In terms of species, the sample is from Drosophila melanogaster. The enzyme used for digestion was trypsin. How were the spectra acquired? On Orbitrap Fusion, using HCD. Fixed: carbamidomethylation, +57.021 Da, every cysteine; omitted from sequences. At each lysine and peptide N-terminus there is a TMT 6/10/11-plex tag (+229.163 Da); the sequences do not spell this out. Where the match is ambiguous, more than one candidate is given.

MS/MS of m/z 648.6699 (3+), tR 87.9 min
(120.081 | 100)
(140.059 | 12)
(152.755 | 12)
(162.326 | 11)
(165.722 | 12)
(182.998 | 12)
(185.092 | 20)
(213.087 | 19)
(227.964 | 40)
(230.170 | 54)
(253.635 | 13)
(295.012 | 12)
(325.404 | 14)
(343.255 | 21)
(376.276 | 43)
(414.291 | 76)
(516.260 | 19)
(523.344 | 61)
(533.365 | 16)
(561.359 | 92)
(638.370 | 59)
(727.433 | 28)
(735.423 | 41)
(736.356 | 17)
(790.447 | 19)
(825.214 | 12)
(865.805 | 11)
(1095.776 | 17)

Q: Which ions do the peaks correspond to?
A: 376.276 [y1] | 523.344 [y2] | 638.370 [y3] | 735.423 [y4] | 343.255 [b1] | 414.291 [b2] | 561.359 [b3] | 533.365 [a3] | 185.092 [PD-CO internal] | 213.087 [PD internal] | 120.081 [Imm-F] | 230.170 [tag ion]

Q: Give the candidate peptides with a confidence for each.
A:
* LAFPCFDEPDFK, 0.99

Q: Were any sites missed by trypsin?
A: No, none.

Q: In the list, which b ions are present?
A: b1, b2 and b3.

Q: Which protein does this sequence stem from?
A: Aminopeptidase (Q6IDH1), residues 176 to 187 (other genes whose proteins hold it: 1).